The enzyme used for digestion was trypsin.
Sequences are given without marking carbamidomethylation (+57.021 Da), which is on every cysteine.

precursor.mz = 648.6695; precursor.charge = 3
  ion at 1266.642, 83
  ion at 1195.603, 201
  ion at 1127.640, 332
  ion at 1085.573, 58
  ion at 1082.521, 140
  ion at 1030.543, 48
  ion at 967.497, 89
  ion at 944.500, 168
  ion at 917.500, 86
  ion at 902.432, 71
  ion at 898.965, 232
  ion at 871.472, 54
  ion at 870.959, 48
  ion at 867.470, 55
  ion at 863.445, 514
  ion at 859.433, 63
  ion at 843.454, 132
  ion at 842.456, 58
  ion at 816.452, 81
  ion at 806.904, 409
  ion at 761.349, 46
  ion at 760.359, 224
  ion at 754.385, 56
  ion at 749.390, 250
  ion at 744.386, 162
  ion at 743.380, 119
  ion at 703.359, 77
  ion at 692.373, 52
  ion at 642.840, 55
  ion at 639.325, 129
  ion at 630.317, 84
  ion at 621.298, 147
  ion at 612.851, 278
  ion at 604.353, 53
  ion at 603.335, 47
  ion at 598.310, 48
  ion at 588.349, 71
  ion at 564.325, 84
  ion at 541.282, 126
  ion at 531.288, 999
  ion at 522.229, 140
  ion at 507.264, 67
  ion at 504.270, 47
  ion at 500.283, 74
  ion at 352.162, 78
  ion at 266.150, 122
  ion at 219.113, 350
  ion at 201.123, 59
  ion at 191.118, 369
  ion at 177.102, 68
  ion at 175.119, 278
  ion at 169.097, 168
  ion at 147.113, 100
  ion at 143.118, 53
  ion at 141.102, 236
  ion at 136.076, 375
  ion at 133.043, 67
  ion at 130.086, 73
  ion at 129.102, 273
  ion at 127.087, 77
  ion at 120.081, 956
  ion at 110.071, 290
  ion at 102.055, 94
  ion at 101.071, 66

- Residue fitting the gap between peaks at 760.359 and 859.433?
  The peaks are 99.074 apart, matching valine (V) with residue mass 99.068.

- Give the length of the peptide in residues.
  The peptide is 19 residues long.

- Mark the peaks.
  y1 +R = 175.119, y5 = 531.288, y5^2 = 266.150, y8 +GGD = 760.359, y9 +V = 859.433, y13^2 = 642.840, y14^2 +V = 692.373, y15^2 +N = 749.390, y16^2 +D = 806.904, y17^2 +L = 863.445, y18^2 +A = 898.965, b2 +FA = 219.113, b10 = 1085.573, y13-H2O = 1266.642, b9-NH3 = 967.497, a2 = 191.118, int(PA-CO) = 141.102, int(PA) = 169.097, int(TV) = 201.123, immonium F = 120.081

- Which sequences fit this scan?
  FALDNVRPATVGGDPSTAR [0.99]

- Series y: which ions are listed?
  y1, y5, y8, y9, y13, y14, y15, y16, y17 and y18.

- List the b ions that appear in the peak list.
  b2 and b10.

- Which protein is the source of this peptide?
  Nidogen-2 (Nid2, O88322), residues 275 to 293; it is shared, with other genes numbering 1.

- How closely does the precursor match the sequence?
  Expected m/z 648.6693; deviation +0.3 ppm.